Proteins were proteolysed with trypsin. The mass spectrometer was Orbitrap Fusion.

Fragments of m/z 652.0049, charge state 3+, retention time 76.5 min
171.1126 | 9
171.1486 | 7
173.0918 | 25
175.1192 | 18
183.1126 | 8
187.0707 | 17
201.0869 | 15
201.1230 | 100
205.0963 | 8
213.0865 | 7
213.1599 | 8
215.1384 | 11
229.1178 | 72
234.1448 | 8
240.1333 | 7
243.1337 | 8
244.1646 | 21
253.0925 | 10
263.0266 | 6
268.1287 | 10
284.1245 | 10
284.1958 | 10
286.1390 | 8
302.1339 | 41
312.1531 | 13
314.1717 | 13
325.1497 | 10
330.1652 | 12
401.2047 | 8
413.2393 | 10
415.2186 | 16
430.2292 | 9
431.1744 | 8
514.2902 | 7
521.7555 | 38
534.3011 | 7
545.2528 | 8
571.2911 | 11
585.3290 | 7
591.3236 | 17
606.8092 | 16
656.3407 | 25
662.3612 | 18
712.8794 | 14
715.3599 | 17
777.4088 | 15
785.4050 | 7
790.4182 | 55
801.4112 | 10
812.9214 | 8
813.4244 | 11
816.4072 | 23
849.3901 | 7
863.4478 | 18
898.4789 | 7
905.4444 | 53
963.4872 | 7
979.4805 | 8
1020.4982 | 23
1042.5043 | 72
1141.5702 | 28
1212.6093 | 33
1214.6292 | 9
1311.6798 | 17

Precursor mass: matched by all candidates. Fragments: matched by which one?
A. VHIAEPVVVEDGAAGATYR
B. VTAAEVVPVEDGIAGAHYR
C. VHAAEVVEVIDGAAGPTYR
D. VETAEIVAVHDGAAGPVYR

(D)

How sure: 0.99
Peak identities:
171.1126  internal VA
173.0918  internal TA
175.1192  y1
201.0869  internal AE
201.1230  a2
213.1599  internal IV
215.1384  internal EI-CO
229.1178  b2
243.1337  internal EI
253.0925  internal HD
284.1245  internal ETA-H2O
284.1958  internal IVA
302.1339  internal ETA
312.1531  b3-H2O
314.1717  internal AEI
330.1652  b3
401.2047  b4
413.2393  internal AEIV
415.2186  internal TAEI
431.1744  internal ETAE
521.7555  y10^2
534.3011  y4
571.2911  y11^2
591.3236  y5
606.8092  y12^2
656.3407  y13^2
662.3612  y6
712.8794  y14^2
777.4088  y15^2
790.4182  y8
812.9214  y16^2
813.4244  b8
863.4478  y17^2
905.4444  y9
1042.5043  y10
1141.5702  y11
1212.6093  y12
1311.6798  y13